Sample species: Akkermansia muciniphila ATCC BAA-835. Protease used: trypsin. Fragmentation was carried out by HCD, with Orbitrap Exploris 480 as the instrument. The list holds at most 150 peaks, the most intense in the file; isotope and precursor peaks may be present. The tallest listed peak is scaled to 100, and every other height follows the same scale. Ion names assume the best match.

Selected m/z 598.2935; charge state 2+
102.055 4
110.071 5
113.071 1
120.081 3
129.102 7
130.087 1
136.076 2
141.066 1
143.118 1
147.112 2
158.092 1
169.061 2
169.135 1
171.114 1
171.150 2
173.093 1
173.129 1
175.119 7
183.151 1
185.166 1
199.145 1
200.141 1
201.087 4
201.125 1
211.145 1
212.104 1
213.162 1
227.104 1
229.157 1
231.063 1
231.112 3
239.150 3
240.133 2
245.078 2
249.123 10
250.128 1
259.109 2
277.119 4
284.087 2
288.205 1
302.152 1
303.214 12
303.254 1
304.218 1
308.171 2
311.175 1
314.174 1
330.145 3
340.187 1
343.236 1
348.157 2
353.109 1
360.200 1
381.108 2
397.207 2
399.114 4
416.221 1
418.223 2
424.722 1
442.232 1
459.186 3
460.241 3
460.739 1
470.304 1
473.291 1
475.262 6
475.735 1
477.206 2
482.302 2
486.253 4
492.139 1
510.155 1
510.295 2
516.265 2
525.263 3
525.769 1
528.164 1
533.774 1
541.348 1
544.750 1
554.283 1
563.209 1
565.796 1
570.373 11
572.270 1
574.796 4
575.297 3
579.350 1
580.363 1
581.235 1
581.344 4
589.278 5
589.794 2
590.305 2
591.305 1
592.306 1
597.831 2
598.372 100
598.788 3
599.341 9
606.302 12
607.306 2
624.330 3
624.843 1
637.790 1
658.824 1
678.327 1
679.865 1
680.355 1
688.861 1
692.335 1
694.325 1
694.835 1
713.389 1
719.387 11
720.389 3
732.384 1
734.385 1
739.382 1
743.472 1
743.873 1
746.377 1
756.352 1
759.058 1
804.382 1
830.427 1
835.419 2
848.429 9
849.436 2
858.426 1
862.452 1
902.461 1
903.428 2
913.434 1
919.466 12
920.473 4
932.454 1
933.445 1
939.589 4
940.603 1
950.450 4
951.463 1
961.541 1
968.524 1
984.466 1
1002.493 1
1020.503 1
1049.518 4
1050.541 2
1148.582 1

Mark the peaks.
y1 (175.119), y2 (303.214), y4 (475.262), y5 (606.302), y6 (719.387), y6^2 (360.200), y7 (848.429), y7^2 (424.722), y8 (919.466), y8^2 (460.241), y9^2 (533.774), b2 (277.119), b3 (348.157), b4 (477.206), y1-17 (158.092), y7-18 (830.427), y9-17 (1049.518), y9-17^2 (525.263), b2-18 (259.109), b3-18 (330.145), b4-18 (459.186), b5-18 (572.270), a1 (102.055), a2 (249.123), int(AE-28) (173.093), int(AE) (201.087), int(LMG) (302.152), F immonium (120.081), a2 isotope (250.128), y2 isotope (304.218), y8^2 isotope (460.739), y9-17^2 isotope (525.769), y5 isotope (607.306), y6 isotope (720.389), y7 isotope (849.436), y8 isotope (920.473)

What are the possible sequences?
{"EFAELMGDKR": "99%"}